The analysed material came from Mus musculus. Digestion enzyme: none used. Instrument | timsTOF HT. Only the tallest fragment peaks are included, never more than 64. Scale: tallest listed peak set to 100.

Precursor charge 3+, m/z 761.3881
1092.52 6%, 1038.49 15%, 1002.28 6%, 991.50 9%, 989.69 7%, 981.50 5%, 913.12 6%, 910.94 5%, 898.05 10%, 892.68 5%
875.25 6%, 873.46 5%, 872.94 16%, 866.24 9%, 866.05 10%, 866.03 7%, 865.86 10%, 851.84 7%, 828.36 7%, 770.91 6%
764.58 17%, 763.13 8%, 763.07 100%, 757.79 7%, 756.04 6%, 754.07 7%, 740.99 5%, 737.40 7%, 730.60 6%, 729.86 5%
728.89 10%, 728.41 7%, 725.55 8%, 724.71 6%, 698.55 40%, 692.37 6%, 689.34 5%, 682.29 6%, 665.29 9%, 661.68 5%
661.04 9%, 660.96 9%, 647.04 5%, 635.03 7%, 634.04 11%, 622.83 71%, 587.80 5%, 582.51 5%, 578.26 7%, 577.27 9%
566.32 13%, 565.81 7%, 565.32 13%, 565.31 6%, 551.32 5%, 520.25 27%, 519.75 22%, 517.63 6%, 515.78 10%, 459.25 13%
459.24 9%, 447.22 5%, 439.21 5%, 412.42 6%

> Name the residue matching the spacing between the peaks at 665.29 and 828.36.
With a residue mass of 163.06, tyrosine (Y) matches the gap of 163.07.

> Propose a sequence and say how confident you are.
GLMHVHNKLVDPLYSMKEGN (confidence 99%)

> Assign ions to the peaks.
y4 447.22
y5 578.26
y6 665.29
y7 828.36
y9 1038.49
y9 2+ 519.75
y10 2+ 577.27
y15 2+ 872.94
b4 439.21
b8 2+ 459.24
b9 2+ 515.78
b10 2+ 565.31
b11 2+ 622.83
y9 2+ 13C 520.25
b10 2+ 13C 565.81

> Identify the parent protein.
Glucosamine-6-phosphate deaminase 2 (Gnpda2, Q9CRC9), residues 257 to 276.

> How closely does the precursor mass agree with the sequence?
Referenced to the computed m/z of 761.3855, the error is +3.4 ppm.

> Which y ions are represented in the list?
y4, y5, y6, y7, y9, y10 and y15.